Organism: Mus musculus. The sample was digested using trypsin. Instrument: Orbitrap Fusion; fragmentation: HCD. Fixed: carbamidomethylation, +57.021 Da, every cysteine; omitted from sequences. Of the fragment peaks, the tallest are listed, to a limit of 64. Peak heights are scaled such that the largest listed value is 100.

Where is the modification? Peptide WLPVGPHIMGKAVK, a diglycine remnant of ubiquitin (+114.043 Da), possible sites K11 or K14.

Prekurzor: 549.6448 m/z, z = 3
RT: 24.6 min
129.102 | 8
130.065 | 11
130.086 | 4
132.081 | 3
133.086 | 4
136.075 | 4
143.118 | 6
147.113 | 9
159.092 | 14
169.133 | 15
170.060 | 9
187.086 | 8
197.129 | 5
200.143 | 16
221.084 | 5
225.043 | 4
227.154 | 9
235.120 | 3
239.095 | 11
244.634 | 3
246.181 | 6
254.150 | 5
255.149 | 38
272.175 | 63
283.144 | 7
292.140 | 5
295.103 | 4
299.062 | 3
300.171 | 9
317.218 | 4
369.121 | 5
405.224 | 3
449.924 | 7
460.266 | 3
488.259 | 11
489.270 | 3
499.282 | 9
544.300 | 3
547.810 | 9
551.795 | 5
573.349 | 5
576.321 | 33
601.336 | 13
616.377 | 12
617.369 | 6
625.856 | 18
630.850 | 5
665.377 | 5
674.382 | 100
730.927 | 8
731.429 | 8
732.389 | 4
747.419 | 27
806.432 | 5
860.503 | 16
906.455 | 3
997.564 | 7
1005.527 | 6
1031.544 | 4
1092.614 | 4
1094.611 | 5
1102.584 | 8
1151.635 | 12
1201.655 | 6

The modified site is K11, giving WLPVGPHIMGK(gg)AVK. Modification at K11 explains y1 at 147.113, y2 at 246.181 and y3 at 317.218; modification at K14 does not.

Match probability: 0.99
Assignments: 674.382 y12++; 272.175 a2; 576.321 y10++; 747.419 y6; 625.856 y11++; 860.503 y7; 169.133 internal PV-CO; 159.092 imm. W; 1151.635 y10; 616.377 y5; 488.259 internal PVGPH; 547.810 y9++; 147.113 y1; 300.171 b2; 499.282 y8++; 731.429 y13++ M+1; 129.102 y1-H2O; 730.927 y13++; 449.924 y12+++; 997.564 y8; 246.181 y2; 1094.611 y9; 292.140 internal GPH; 254.150 internal PVG; 197.129 internal PV; 317.218 y3; 1031.544 b9; 130.086 y1-NH3; 405.224 internal GPHI; 235.120 internal PH